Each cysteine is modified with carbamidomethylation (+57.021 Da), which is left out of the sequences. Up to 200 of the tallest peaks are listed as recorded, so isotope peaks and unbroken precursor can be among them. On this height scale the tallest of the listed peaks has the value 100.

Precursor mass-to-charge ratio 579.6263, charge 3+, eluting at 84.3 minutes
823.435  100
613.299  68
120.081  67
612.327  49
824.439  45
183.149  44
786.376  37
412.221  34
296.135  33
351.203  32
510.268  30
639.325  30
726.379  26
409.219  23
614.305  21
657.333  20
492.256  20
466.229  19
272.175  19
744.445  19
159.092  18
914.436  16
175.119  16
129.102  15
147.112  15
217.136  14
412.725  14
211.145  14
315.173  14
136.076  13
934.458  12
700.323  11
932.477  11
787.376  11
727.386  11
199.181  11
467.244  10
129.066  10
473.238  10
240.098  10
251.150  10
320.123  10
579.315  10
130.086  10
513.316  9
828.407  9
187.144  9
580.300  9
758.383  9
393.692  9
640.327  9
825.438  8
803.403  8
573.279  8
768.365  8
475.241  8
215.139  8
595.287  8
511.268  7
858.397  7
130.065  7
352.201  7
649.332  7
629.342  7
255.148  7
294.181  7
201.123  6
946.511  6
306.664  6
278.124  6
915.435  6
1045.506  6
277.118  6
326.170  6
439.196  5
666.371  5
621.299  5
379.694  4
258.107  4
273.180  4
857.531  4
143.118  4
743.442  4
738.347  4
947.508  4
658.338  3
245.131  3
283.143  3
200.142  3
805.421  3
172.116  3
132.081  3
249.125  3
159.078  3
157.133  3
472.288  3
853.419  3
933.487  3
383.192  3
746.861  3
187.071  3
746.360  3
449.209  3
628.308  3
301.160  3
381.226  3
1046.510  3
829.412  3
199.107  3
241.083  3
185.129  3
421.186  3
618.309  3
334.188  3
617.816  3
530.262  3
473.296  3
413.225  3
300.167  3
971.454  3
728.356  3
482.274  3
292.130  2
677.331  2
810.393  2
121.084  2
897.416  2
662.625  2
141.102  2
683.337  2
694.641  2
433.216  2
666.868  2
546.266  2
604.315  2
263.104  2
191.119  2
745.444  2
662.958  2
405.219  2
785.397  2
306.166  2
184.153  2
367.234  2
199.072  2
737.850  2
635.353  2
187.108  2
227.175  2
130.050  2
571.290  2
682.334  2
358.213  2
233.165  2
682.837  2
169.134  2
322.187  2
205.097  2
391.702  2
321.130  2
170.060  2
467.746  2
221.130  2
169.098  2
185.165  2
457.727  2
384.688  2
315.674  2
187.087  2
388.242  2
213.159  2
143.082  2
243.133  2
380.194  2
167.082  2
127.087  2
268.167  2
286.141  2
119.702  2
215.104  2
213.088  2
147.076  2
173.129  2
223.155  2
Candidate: SAHLTFEQPIFDGFK (0.99)
Calculated monoisotopic mass: 1735.8570 Da
Mass error: +0.1 ppm
Explained intensity: 64%
Bonds covered: 13 of 14
Neutral mass: 1735.857 Da
Explained peaks:
| m/z | ion |
|---|---|
| 120.081 | immonium F |
| 121.084 | immonium F iso1 |
| 129.102 | y1-H2O |
| 130.086 | y1-NH3 |
| 147.112 | y1 |
| 159.078 | b2 |
| 183.149 | internal-PI-CO |
| 184.153 | internal-PI-CO iso1 |
| 187.144 | internal-LT-CO |
| 205.097 | internal-GF |
| 211.145 | internal-PI |
| 215.139 | internal-LT |
| 221.130 | internal-TF-CO |
| 223.155 | internal-HL-CO |
| 240.098 | internal-EQ-H2O |
| 249.125 | internal-TF |
| 251.150 | internal-HL |
| 258.107 | internal-EQ |
| 263.104 | internal-FD |
| 277.118 | internal-FE |
| 278.124 | b3-H2O |
| 294.181 | y2 |
| 296.135 | b3 |
| 320.123 | internal-FDG |
| 321.130 | internal-FDG iso1 |
| 322.187 | internal-AHL |
| 334.188 | internal-HLT-H2O |
| 351.203 | y3 |
| 352.201 | internal-HLT |
| 358.213 | internal-PIF |
| 381.226 | a4 |
| 384.688 | b7-H2O^2 |
| 393.692 | b7^2 |
| 409.219 | b4 |
| 412.221 | y7^2 |
| 412.725 | y7^2 iso1 |
| 413.225 | y7^2 iso2 |
| 457.727 | b8^2 |
| 466.229 | y4 |
| 467.244 | y8-H2O^2 |
| 467.746 | y8-H2O^2 iso1 |
| 473.238 | internal-PIFD |
| 482.274 | a5 |
| 492.256 | b5-H2O |
| 510.268 | b5 |
| 511.268 | b5 iso1 |
| 530.262 | internal-PIFDG |
| 595.287 | y5-H2O |
| 613.299 | y5 |
| 614.305 | y5 iso1 |
| 629.342 | a6 |
| 639.325 | b6-H2O |
| 640.327 | b6-H2O iso1 |
| 657.333 | b6 |
| 658.338 | b6 iso1 |
| 677.331 | internal-PIFDGF |
| 726.379 | y6 |
| 727.386 | y6 iso1 |
| 758.383 | a7 |
| 768.365 | b7-H2O |
| 786.376 | b7 |
| 787.376 | b7 iso1 |
| 805.421 | y7-H2O |
| 823.435 | y7 |
| 824.439 | y7 iso1 |
| 825.438 | y7 iso2 |
| 897.416 | b8-NH3 |
| 914.436 | b8 |
| 915.435 | b8 iso1 |
| 934.458 | y8-NH3 |

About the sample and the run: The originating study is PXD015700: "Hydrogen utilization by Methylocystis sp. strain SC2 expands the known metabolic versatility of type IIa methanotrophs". Source organism: Methylocystis hydrogenophila. Cleaved with trypsin. The spectra were recorded on Q Exactive.